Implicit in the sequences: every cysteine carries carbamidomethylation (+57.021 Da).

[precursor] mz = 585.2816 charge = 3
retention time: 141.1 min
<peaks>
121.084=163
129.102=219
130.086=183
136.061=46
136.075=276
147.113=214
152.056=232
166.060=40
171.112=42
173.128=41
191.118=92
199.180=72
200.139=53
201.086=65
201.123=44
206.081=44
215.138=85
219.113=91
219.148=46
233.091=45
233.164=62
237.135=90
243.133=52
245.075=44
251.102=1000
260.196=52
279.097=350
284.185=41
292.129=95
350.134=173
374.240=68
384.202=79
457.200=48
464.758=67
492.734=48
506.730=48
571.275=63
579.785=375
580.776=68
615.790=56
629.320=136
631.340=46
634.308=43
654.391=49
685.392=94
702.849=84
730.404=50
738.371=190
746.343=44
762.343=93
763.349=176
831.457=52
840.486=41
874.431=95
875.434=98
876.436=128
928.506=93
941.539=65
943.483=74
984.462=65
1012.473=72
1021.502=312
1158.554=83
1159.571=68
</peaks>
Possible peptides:
1. DYAFVHFNDRDGAVK [99%]
Modifications: none | Formula: C79H112N22O24 | Mass error: +0.6 ppm | Intensity explained: 60% | From protein: Heterogeneous nuclear ribonucleoprotein Q (syncrip, Q6NUZ3) | Species: Danio rerio
Peak assignments: 251.102 (a2) | 579.785 (y10++) | 279.097 (b2) | 1021.502 (y9) | 136.075 (imm Y) | 129.102 (y1-H2O) | 147.113 (y1) | 738.371 (y13++) | 130.086 (y1-NH3) | 350.134 (b3) | 629.320 (y11++) | 875.434 (y8 M+1) | 874.431 (y8) | 191.118 (internal AF-CO) | 219.113 (internal AF) | 237.135 (internal VH) | 702.849 (y12++) | 1158.554 (y10) | 384.202 (internal FVH) | 374.240 (y4) | 571.275 (y10-NH3++) | 171.112 (internal AV)

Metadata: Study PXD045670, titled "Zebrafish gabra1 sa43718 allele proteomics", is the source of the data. Sample species: Danio rerio. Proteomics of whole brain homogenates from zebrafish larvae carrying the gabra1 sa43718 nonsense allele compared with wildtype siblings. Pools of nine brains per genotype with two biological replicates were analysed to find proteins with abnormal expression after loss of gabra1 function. Conditions of this sample: material: whole brain homogenate. Digest: trypsin. What were the spectra measured on? Q Exactive.